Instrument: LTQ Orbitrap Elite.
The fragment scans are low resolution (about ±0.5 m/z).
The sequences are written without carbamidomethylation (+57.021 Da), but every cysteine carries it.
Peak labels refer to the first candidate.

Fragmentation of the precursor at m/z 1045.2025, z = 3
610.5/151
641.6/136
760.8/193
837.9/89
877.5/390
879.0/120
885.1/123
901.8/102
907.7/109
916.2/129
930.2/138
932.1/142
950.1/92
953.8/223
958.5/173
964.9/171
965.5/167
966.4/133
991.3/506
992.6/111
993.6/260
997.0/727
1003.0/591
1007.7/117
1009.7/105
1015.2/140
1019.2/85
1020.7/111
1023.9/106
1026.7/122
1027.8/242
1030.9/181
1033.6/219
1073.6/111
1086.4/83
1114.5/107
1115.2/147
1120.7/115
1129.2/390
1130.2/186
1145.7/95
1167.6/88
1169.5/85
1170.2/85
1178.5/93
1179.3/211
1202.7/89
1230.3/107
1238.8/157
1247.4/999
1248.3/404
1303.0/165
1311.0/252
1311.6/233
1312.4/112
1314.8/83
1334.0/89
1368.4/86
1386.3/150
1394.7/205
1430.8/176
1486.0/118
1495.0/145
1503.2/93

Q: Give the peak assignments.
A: {"1247.4": "y20^2", "1003.0": "y25^3", "877.5": "y7", "1129.2": "b19^2", "993.6": "y16^2", "610.5": "b11^2 or y10^2", "641.6": "b6", "1007.7": "b17^2", "1120.7": "y9", "992.6": "y8", "1020.7": "b9", "907.7": "b8", "1178.5": "y19^2", "1503.2": "y25^2", "1202.7": "b11-NH3 or y10-NH3"}

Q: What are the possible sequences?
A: KLTGIKHELQANCYEEVKDRCTLAEK
How sure: confident
Alternatives: nothing close

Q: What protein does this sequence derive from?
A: Cofilin-1 (Cfl1, P18760), residues 127 to 152.